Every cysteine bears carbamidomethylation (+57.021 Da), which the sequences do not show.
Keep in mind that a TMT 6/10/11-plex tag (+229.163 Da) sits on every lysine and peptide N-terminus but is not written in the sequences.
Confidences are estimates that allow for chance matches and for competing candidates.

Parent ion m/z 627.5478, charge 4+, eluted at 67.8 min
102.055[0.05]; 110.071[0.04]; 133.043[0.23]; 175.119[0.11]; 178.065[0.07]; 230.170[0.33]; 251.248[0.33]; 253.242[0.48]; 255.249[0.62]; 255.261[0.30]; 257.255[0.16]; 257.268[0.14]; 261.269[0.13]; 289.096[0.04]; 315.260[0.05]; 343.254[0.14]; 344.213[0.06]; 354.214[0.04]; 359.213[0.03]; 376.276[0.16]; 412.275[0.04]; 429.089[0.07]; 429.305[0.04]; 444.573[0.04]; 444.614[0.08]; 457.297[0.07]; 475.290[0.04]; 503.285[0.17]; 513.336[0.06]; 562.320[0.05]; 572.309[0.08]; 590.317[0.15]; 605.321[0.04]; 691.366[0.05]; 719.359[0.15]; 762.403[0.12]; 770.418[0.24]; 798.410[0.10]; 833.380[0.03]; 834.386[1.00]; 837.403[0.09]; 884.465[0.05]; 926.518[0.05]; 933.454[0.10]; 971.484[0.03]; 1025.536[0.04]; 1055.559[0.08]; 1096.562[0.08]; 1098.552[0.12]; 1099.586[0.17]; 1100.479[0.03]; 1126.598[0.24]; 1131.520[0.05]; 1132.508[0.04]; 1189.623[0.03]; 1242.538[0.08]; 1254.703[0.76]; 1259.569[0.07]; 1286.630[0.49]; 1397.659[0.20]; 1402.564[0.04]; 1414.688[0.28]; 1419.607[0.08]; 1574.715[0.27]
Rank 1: LCSEDVCQCAERPCHK (secure)
PTMs: only the fixed ones | Chemical formula: C95[13C]8H169N29[15N]2O33S4 | Calculated mass: 2506.1591 Da | Precursor error: +1.2 ppm | Cleavages seen: 14 of 15
Matched peaks:
376.276 → y1 +K
513.336 → y2 +H
770.418 → y4 +PC
926.518 → y5 +R
1055.559 → y6 +E
1126.598 → y7 +A
1286.630 → y8 +C
1414.688 → y9 +Q
1574.715 → y10 +C
837.403 → y11++ +V
343.254 → b1 +L
503.285 → b2 +C
590.317 → b3 +S
719.359 → b4 +E
834.386 → b5 +D
933.454 → b6 +V
1397.659 → y9-NH3
572.309 → b3-H2O
315.260 → a1
475.290 → a2
562.320 → a3
691.366 → a4
289.096 → internal CQ
102.055 → immonium E
110.071 → immonium H
133.043 → immonium C(cam)
230.170 → intact tag

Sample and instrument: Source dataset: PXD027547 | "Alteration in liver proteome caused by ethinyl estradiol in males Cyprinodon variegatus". The material is from Cyprinodon variegatus. Conditions of this sample: run type: fraction series; material: liver; sex: male; TMT mix: 5 ethinyl estradiol 100 ng/L pools and 5 solvent control (DMSO) pools; time: 7 days exposure. The protease used was trypsin. What were the spectra measured on? LTQ Orbitrap Elite.